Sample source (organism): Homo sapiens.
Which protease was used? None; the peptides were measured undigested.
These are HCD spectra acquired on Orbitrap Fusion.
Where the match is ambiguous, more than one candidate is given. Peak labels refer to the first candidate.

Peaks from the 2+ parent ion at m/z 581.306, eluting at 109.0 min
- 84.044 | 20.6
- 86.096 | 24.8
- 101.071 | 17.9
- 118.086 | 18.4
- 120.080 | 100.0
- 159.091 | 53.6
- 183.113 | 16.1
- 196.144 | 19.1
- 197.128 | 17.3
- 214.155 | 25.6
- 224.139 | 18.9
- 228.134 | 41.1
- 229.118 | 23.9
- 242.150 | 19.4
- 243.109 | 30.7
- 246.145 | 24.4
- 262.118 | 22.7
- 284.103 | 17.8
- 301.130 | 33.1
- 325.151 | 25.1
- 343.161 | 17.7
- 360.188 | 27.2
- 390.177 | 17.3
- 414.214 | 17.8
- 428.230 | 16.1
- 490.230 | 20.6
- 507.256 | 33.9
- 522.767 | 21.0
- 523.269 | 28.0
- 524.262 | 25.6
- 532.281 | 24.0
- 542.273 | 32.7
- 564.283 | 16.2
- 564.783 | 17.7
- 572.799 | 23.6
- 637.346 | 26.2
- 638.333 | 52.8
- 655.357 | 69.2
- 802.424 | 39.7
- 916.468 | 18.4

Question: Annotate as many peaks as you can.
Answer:
118.086,y1+ +V
246.145,y2+ +Q
360.188,y3+ +N
507.256,y4+ +F
242.150,b2+ +QL
428.230,b3+ +W
542.273,b4+ +N
655.357,b5+ +I
802.424,b6+ +F
916.468,b7+ +N
228.134,y2-H2O+
229.118,y2-NH3+
343.161,y3-NH3+
490.230,y4-NH3+
224.139,b2-H2O+
524.262,b4-H2O+
637.346,b5-H2O+
638.333,b5-NH3+
101.071,a1+
214.155,a2+
572.799,prec-NH3++
243.109,NQ internal
262.118,FN internal
301.130,WN internal
390.177,FNQ internal
414.214,LWN internal
84.044,imm Q-NH3
86.096,imm L/I
120.080,imm F
159.091,imm W

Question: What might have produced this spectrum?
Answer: QLWNIFNQV
P(correct): 0.99

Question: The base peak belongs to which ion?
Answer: Ion: imm F. m/z: 120.080. Corresponds to the immonium ion of phenylalanine.

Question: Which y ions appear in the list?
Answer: y1, y2, y3 and y4.